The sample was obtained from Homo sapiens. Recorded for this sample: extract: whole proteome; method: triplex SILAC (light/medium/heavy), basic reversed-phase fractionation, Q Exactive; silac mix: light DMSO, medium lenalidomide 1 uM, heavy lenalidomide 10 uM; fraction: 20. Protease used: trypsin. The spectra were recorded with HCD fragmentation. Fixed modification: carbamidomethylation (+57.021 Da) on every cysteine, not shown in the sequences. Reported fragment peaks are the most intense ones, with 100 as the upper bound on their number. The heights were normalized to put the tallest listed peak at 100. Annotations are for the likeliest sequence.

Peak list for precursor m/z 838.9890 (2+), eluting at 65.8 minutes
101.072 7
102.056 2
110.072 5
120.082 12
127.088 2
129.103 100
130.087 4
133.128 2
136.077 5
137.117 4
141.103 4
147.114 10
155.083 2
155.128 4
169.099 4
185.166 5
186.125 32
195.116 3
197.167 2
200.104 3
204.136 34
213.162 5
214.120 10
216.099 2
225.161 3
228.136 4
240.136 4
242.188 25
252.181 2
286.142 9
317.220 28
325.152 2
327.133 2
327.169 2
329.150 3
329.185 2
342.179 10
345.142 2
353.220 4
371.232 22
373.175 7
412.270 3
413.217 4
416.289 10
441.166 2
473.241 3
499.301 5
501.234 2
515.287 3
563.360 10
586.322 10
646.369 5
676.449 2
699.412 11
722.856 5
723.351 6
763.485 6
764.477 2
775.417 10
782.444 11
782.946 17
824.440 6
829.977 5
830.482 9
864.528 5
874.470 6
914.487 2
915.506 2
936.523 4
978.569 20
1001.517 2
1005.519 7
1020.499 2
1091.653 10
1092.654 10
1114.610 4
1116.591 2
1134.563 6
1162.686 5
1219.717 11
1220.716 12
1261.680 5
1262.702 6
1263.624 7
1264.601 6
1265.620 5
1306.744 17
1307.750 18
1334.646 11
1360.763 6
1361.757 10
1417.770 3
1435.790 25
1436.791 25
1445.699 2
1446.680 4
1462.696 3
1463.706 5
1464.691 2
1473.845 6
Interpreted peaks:
| m/z | ion |
|---|---|
| 129.103 | y1-H2O |
| 204.136 | y2 |
| 186.125 | y2-H2O |
| 317.220 | y3 |
| 242.188 | b2 |
| 1436.791 | y14 isotope |
| 1435.790 | y14 |
| 371.232 | b3 |
| 978.569 | y9 |
| 1307.750 | y13 isotope |
| 1306.744 | y13 |
| 782.946 | y15^2 isotope |
| 120.082 | imm. F |
| 1220.716 | y12 isotope |
| 699.412 | b7 |
| 1219.717 | y12 |
| 782.444 | y15^2 |
| 1092.654 | y10 isotope |
| 1091.653 | y10 |
| 416.289 | y4 |
| 147.114 | y1 |
| 586.322 | b6 |
| 563.360 | y5 |
| 1361.757 | b13 isotope |
| 830.482 | prec-NH3^2 |
| 1360.763 | b13 |
| 763.485 | y7 |
| 1473.845 | b14 |
| 864.528 | y8 |
| 829.977 | prec-H2O^2 |
| 1162.686 | y11 |
| 213.162 | internal VL |
| 185.166 | internal VL-CO |
| 1261.680 | b12 |
| 1114.610 | b11 |
| 353.220 | b3-H2O |
| 130.087 | y1-NH3 |
| 228.136 | internal IN |
| 1417.770 | y14-H2O |
| 515.287 | b5 |
| 225.161 | b2-NH3 |
| 102.056 | imm. E |
| 345.142 | internal ESGA |
| 1001.517 | b10 |
| 914.487 | b9 |
| 329.185 | internal INT |
| 216.099 | internal NT |
| 676.449 | y6 |
Possible peptides:
- LKESGAINTSLFVLGK - 99%
Molecular formula: C76H129N19O23; Matched intensity: 72%; Bond coverage: 15 of 15; Taxon: Homo sapiens; Precursor neutral mass: 1675.963 Da; Stretches of unproven order: none